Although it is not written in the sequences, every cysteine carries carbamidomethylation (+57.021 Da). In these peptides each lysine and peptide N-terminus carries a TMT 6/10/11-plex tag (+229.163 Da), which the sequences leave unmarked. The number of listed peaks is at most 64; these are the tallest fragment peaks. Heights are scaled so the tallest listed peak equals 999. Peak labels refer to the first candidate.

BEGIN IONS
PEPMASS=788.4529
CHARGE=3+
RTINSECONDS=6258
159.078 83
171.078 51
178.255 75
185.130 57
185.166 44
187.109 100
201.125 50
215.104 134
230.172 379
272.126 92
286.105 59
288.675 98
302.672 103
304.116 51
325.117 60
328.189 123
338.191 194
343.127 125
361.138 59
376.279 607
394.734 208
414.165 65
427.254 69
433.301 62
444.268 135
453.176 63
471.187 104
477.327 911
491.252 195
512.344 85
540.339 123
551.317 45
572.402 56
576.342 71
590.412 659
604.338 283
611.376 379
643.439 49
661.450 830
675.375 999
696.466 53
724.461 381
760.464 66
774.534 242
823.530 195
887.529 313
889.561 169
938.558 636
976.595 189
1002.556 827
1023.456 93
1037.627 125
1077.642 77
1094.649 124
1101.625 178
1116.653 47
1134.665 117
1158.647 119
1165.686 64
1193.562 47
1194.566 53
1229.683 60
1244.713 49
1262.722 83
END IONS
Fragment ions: 675.375: b4; 477.327: y2; 661.450: y4; 1002.556: b7; 590.412: y3; 938.558: b7-CH4SO; 376.279: y1; 724.461: b5-CH4SO; 611.376: b4-CH4SO; 230.172: tag ion; 887.529: b6; 604.338: b3; 774.534: y5; 823.530: b6-CH4SO; 491.252: b2; 976.595: y7; 1101.625: b8; 889.561: y6; 215.104: int(VD); 1037.627: b8-CH4SO; 1094.649: b9-CH4SO; 540.339: b3-CH4SO; 328.189: int(LVD); 1158.647: b9; 1134.665: y9; 187.109: int(VD-CO); 272.126: int(DVG); 1262.722: y11; 159.078: int(GT); 1077.642: y8; 576.342: a3; 427.254: b2-CH4SO; 1165.686: b10-CH4SO; 1229.683: b10; 361.138: int(GTSD); 286.105: int(TSD-H2O); 185.130: int(LA); 572.402: y3-H2O; 304.116: int(TSD); 1244.713: y11-H2O; 643.439: y4-H2O; 1116.653: y9-H2O
Interpretation: M(ox)NLALVDVGAGTSDIALTK - near certain
Error: +7.8 ppm
Explained intensity: 85%
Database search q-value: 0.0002
Neutral mass: 2362.337 Da
Order not fixed by the main ion series: M1-N2, L5-V6

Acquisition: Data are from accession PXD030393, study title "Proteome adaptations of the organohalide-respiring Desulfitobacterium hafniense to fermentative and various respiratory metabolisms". The biological material was derived from Desulfitobacterium hafniense DCB-2. Sample details: strain: DCB-2; material: cells; extract: OFF-Gel peptide fraction; fraction: 01. Digested with trypsin. Data were collected with HCD fragmentation on Orbitrap Fusion Lumos.